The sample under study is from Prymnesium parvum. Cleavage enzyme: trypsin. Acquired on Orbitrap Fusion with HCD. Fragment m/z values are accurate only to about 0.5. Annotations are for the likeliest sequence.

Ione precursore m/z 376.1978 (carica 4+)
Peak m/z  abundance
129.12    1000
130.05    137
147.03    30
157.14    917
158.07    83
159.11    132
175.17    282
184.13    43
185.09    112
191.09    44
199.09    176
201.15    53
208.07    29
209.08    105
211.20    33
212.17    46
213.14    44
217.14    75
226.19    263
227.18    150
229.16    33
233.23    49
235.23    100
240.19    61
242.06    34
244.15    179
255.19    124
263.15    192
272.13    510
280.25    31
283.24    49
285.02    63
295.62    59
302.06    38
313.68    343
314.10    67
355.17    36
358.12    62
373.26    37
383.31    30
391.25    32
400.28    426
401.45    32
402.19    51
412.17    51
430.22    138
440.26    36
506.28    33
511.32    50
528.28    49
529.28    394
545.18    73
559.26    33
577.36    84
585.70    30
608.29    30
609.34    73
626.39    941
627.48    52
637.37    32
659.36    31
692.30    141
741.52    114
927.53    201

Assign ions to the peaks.
y1 = 175.17; y2 = 272.13; y3 = 400.28; y4 = 529.28; y5 = 626.39; y5++ = 313.68; y6 = 741.52; y7 = 927.53; y8++ = 528.28; y10++ = 659.36; b2 = 185.09; y2-NH3 = 255.19; y3-NH3 = 383.31; y4-H2O = 511.32; y5-NH3 = 609.34; a2 or y1-H2O = 157.14; immonium W = 159.11; y3 isotope = 401.45; y5 isotope = 627.48

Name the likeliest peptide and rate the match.
1) AIFDKWDPEKPR: confident

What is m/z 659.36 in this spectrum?
m/z 659.36 is identified as y10++, representing the last 10 residues (FDKWDPEKPR), charge 2+.

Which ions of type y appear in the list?
y1, y2, y3, y4, y5, y6, y7, y8 and y10.